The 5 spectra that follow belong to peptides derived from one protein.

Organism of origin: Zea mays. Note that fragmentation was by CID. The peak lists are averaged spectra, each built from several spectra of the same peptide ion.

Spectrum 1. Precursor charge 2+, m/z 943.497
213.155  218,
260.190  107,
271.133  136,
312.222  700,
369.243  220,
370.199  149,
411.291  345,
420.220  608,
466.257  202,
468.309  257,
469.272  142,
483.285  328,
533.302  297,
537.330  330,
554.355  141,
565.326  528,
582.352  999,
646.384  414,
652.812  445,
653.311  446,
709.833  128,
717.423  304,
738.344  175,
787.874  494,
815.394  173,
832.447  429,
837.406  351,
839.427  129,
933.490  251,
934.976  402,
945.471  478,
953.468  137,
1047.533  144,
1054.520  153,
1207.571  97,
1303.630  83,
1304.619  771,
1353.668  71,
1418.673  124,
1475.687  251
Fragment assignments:
mz,ion
260.190,y2 +LK
420.220,y3 +C[Carbamidomethyl]
533.302,y4 +I
646.384,y5 +L
717.423,y6 +A
832.447,y7 +N[Deamidated]
933.490,y8 +T
1047.533,y9 +N
1207.571,y10 +C[Carbamidomethyl]
1304.619,y11 +P
652.812,y11^2+
1418.673,y12 +N
709.833,y12^2+
1475.687,y13 +G
738.344,y13^2+
787.874,y14^2+ +V
837.406,y15^2+ +V
213.155,b2 +VL
312.222,b3 +V
411.291,b4 +V
468.309,b5 +G
582.352,b6 +N
839.427,b8 +PC[Carbamidomethyl]
953.468,b9 +N
1054.520,b10 +T
1353.668,b13 +N[Deamidated]AL
565.326,b6-NH3
554.355,a6
934.976,p-NH3^2+
271.133,int VGN
369.243,int LVVG
370.199,int VVGN
653.311,y11^2+ isotope
Sequences that fit:
1. VLVVGNPC[Carbamidomethyl]NTN[Deamidated]ALIC[Carbamidomethyl]LK [secure, 99%]

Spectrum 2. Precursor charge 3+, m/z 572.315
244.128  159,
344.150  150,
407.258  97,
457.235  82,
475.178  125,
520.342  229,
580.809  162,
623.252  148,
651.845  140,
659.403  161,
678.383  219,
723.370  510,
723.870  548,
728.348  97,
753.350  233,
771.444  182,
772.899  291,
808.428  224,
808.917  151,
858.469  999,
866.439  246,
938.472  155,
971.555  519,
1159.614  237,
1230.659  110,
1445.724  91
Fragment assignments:
mz,ion
407.258,y3 +LFK
520.342,y4 +L
771.444,y6 +NH
858.469,y7 +S
971.555,y8 +I
1159.614,y10 +GM
1230.659,y11 +A
1445.724,y14 +SGA
723.370,y14^2+
772.899,y15^2+ +V
808.428,y16^2+ +A
244.128,int VSG
723.870,y14^2+ isotope
808.917,y16^2+ isotope
Sequences that fit:
1. VAVSGAAGMISNHLLFK [secure, 99%]

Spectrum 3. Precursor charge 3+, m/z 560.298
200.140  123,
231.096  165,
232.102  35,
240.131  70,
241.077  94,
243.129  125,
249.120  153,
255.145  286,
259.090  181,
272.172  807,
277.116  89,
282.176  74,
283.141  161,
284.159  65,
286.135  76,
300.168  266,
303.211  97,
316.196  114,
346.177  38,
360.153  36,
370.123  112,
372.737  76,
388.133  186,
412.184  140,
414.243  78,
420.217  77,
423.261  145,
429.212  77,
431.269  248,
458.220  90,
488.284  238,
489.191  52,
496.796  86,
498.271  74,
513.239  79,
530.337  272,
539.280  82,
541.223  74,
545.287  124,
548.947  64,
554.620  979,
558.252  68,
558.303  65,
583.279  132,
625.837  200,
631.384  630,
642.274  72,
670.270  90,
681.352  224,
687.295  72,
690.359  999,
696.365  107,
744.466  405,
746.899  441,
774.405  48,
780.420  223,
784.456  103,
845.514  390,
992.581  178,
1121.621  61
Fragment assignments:
mz,ion
303.211,y2 +KR
431.269,y3 +Q
530.337,y4 +V
631.384,y5 +T
316.196,y5^2+
744.466,y6 +L
372.737,y6^2+
845.514,y7 +T
423.261,y7^2+
992.581,y8 +F
496.796,y8^2+
1121.621,y9 +E
625.837,y10^2+ +E
690.359,y11^2+ +E
746.899,y12^2+ +L
498.271,y12^3+
300.168,b2 +WL
429.212,b3 +E
558.252,b4 +E
687.295,b5 +E
414.243,y3-NH3
488.284,y8-NH3^2+
681.352,y11-H2O^2+
272.172,a2
554.620,p-NH3^3+
231.096,int EE-CO
241.077,int EE-H2O
243.129,int LE
249.120,int FT
259.090,int EE
277.116,int EF
370.123,int EEE-H2O
388.133,int EEE
232.102,int EE-CO isotope
Sequences that fit:
1. WLEEEFTLTVQKR [secure, 99%]

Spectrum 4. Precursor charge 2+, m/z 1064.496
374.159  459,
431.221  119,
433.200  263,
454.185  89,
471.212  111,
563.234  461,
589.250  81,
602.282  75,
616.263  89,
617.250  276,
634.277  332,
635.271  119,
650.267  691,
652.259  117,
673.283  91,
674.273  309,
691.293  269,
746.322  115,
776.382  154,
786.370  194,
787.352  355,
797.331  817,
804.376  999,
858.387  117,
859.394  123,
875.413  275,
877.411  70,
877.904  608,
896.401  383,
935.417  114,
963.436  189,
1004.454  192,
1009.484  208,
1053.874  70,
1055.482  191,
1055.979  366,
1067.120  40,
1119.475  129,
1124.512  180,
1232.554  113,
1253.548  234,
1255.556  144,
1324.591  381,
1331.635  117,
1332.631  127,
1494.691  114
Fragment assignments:
mz,ion
563.234,y4
650.267,y5 +S
797.331,y6 +F
896.401,y7 +V
1009.484,y8 +I
1124.512,y9 +D
1253.548,y10 +E
1324.591,y11 +A
1494.691,y13 +GI
877.904,y15^2+ +PY
963.436,y17^2+ +GN
374.159,b4
471.212,b5 +P
634.277,b6 +Y
691.293,b7 +G
804.376,b8 +I
875.413,b9 +A
1004.454,b10 +E
1119.475,b11 +D
1232.554,b12 +I
1331.635,b13 +V
454.185,b5-NH3
616.263,b6-H2O
617.250,b6-NH3
673.283,b7-H2O
674.273,b7-NH3
786.370,b8-H2O
787.352,b8-NH3
858.387,b9-NH3
776.382,a8
1055.482,p-H2O^2+
1055.979,p-NH3^2+
431.221,int PYGI
635.271,b6 isotope
859.394,b9-NH3 isotope
1332.631,b13 isotope
Sequences that fit:
1. TTGNPYGIAEDIVFSMPC[Carbamidomethyl]R [secure, 99%]

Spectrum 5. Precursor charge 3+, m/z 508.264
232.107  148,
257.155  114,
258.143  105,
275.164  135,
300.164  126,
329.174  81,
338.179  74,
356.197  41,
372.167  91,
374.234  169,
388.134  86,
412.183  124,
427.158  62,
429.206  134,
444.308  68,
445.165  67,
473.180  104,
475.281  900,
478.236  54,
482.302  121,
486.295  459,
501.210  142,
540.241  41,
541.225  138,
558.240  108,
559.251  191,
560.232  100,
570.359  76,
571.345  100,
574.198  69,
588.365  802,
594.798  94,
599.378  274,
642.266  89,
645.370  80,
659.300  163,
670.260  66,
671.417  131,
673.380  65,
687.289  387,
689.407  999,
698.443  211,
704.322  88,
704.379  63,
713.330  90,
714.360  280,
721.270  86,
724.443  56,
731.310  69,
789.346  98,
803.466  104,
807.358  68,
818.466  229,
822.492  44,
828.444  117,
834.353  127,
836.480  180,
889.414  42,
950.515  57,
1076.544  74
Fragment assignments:
mz,ion
275.164,y2 +QK
374.234,y3 +V
475.281,y4 +T
588.365,y5 +L
689.407,y6 +T
836.480,y7 +F
300.164,b2 +WL
429.206,b3 +E
558.240,b4 +E
687.289,b5 +E
834.353,b6 +F
257.155,y2-H2O
258.143,y2-NH3
570.359,y5-H2O
571.345,y5-NH3
818.466,y7-H2O
1076.544,y9-H2O
540.241,b4-H2O
659.300,a5
329.174,int TVQ
372.167,int LEE
388.134,int EEE
501.210,int LEEE
Sequences that fit:
1. WLEEEFTLTVQK [secure, 99%]

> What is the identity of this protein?
Malate dehydrogenase [NADP], chloroplastic (P15719).

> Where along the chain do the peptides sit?
VAVSGAAGMISNHLLFK (92-108), VLVVGNPCNTNALICLK (211-227), WLEEEFTLTVQK (299-310), WLEEEFTLTVQKR (299-311), TTGNPYGIAEDIVFSMPCR (354-372).

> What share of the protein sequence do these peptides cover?
66 of 432 amino acid residues (15%).